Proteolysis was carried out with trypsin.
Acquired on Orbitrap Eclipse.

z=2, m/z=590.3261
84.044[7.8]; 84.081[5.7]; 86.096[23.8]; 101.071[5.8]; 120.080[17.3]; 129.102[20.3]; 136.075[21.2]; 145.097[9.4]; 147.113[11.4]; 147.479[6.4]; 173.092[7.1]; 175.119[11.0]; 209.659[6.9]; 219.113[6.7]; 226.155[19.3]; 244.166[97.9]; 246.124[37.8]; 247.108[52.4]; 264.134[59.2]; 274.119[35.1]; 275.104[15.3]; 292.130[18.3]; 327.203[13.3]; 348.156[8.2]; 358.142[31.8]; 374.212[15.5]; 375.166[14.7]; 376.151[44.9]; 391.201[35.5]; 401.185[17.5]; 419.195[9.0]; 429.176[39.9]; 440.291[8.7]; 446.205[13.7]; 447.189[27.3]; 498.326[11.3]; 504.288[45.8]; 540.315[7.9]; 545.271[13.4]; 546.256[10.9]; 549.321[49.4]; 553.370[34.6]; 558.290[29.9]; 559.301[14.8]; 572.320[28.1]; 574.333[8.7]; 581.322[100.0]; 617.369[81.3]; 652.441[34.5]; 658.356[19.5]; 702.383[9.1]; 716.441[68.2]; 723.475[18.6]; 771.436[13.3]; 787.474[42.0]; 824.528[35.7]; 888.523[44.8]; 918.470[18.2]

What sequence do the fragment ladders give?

From precursor m/z 590.3261 and charge 2+, the neutral mass comes to 1178.638 Da.

With water plus a proton (19.018) as the starting point, the y ladder from the C-terminus reads:
y1 147.113: +128.095 = K
y2 244.166: +97.053 = P
y3 391.201: +147.035 = M(+15.99)
y4 504.288: +113.087 = L/I
y5 617.369: +113.081 = L/I
y6 716.441: +99.072 = V
y7 787.474: +71.033 = A
y8 888.523: +101.049 = T
From the last y ion up to MH+: 291.12 = possibly Q + Y

Sequence with mass gaps: [291.12]TAVLLM[+15.9949]PK. Leu and Ile weigh the same, so both are written L.

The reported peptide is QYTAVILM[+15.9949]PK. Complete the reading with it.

Gap 291.12 -> QY (291.122)
Peptide mass: 1178.637 Da (calculated).

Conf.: 99%
Labelled peaks: 84.044: Imm-Q-17; 84.081: Imm-K-17; 86.096: Imm-L/I; 101.071: a1; 129.102: y1-18; 136.075: Imm-Y; 145.097: int(TA-28); 147.113: y1; 173.092: int(TA); 226.155: y2-18; 244.166: y2; 264.134: a2; 274.119: b2-18; 275.104: b2-17; 292.130: b2; 327.203: y3-64; 374.212: int(ILM[+15.9949]); 375.166: b3-18; 376.151: b3-17; 391.201: y3; 440.291: y4-64; 446.205: b4-18; 447.189: b4-17; 504.288: y4; 545.271: b5-18; 546.256: b5-17; 553.370: y5-64; 581.322: prec-18(2+); 617.369: y5; 652.441: y6-64; 658.356: b6-18; 716.441: y6; 723.475: y7-64; 771.436: b7-18; 787.474: y7; 824.528: y8-64; 888.523: y8; 918.470: b8-18